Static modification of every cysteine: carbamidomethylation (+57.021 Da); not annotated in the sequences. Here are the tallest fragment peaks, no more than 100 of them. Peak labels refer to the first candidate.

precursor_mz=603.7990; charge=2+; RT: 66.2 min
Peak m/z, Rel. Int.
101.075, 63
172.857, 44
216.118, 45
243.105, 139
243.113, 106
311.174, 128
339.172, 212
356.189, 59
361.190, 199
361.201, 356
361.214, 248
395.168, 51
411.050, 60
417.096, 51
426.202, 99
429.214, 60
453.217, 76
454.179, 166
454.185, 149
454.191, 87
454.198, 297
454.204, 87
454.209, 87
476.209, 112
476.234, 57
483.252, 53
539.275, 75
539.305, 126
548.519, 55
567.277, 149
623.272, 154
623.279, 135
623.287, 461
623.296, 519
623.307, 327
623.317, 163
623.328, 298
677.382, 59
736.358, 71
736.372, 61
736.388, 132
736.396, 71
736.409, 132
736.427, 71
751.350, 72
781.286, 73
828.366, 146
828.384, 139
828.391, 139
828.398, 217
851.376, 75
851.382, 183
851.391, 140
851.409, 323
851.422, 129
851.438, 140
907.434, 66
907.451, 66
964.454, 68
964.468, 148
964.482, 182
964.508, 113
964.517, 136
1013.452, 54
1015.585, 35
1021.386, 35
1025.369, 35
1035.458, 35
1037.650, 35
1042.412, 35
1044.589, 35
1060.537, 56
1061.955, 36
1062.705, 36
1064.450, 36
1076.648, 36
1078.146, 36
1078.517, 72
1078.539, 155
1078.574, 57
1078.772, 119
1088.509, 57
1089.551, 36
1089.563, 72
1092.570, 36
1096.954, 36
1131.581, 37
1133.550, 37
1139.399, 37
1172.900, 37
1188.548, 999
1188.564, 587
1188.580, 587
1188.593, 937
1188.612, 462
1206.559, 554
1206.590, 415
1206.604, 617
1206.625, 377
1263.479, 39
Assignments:
361.201	y2
476.234	y3
623.296	y4
736.372	y5
851.409	y6
426.202	y6++
964.482	y7
1078.539	y8
243.105	b2
356.189	b3
1060.537	y8-H2O
339.172	b3-NH3
453.217	b4-H2O
454.191	b4-NH3
567.277	b5-NH3
828.391	b7-H2O
1206.590	parent
Proposed peptide: QNLDIFDWR
Certainty: high
Modifications: none
Calculated monoisotopic mass: 1205.5829 Da
Intensity explained: 20%
Cleavages seen: 7 of 8
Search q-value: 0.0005
Observed mass: 1205.583 Da
Order taken from the database: W8-R9

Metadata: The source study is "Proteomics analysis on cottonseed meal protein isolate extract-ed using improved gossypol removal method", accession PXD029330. Species: Gossypium hirsutum. Sample conditions: material: cottonseed meal protein isolate; treatment: gossypol removal (phosphoric acid in ethanol). The peptides come from proteins digested with trypsin. Mass spectrometer used: TripleTOF 6600.